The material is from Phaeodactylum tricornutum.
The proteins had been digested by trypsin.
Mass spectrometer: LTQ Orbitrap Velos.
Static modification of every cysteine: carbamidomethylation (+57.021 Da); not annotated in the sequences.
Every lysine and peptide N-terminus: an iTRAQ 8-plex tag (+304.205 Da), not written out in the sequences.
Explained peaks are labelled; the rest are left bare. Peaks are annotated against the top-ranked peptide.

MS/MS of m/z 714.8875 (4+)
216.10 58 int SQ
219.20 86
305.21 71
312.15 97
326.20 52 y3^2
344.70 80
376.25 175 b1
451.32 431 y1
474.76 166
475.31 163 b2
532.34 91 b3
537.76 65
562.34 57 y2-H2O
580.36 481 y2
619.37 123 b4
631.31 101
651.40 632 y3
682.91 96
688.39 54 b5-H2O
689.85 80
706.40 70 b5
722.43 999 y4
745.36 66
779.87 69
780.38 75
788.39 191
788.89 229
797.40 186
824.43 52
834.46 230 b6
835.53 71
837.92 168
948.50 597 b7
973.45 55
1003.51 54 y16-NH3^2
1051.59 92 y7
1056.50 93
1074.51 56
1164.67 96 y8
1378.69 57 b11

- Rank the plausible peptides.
  1) AVGSSQNPSM[Oxidation]VNTVLN[Deamidated]TIAAEK: 0.90
2) AVGSSQNP[Oxidation]SMVNTVLN[Deamidated]TIAAEK: 0.05
Positional isomers that this scan does not fully resolve.